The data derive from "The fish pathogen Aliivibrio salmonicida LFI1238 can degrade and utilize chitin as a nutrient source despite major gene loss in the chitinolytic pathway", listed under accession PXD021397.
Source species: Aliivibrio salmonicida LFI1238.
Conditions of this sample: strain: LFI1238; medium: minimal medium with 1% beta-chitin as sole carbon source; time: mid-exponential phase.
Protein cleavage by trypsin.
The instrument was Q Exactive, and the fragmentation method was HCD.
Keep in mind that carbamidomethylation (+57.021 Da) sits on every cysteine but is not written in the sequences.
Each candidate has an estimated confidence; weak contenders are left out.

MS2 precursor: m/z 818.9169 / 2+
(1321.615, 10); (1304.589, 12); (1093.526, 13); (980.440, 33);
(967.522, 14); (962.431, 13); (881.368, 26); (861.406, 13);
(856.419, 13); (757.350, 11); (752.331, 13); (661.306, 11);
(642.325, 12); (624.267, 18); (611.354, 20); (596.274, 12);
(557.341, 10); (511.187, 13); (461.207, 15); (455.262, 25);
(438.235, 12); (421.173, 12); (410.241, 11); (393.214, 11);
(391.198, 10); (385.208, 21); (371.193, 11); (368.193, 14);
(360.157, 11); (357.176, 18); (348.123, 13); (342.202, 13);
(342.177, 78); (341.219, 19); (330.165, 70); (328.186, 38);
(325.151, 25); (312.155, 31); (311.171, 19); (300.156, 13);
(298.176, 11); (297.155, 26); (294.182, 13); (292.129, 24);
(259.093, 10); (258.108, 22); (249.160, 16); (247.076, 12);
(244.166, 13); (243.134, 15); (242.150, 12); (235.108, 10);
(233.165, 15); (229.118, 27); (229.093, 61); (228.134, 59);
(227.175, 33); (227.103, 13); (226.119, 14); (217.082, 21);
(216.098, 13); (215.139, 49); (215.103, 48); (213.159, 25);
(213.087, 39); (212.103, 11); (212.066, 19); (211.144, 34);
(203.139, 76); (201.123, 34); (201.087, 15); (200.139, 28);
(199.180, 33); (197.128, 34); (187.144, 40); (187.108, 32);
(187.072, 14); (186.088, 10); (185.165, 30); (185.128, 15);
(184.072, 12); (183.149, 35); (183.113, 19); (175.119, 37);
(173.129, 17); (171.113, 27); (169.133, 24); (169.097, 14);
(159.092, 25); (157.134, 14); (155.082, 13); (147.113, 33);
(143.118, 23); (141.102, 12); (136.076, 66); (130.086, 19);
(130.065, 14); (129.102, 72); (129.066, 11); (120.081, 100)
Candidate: LTDMYQEVLNNLLA - 99%
Calculated mass: 1635.8178 Da
Precursor error: +0.9 ppm
Source protein: Succinyl-diaminopimelate desuccinylase (dapE, B6EJS8)
Residues: 364-377
Measured neutral mass: 1635.819 Da
Peak identities: 203.14 y2 | 215.14 b2 | 330.17 b3 | 461.21 b4 | 624.27 b5 | 752.33 b6 | 881.37 b7 | 980.44 b8 | 1093.53 b9 | 1321.62 b11 | 185.13 y2-H2O | 197.13 b2-H2O | 312.16 b3-H2O | 962.43 b8-H2O | 1304.59 b11-NH3 | 187.14 a2 | 596.27 a5 | 341.22 int. NLL | 342.18 int. LNN | 342.20 int. EVL | 348.12 int. TDM | 357.18 int. QEV | 421.17 int. YQE | 455.26 int. LNNL | 511.19 int. TDMY | 136.08 imm Y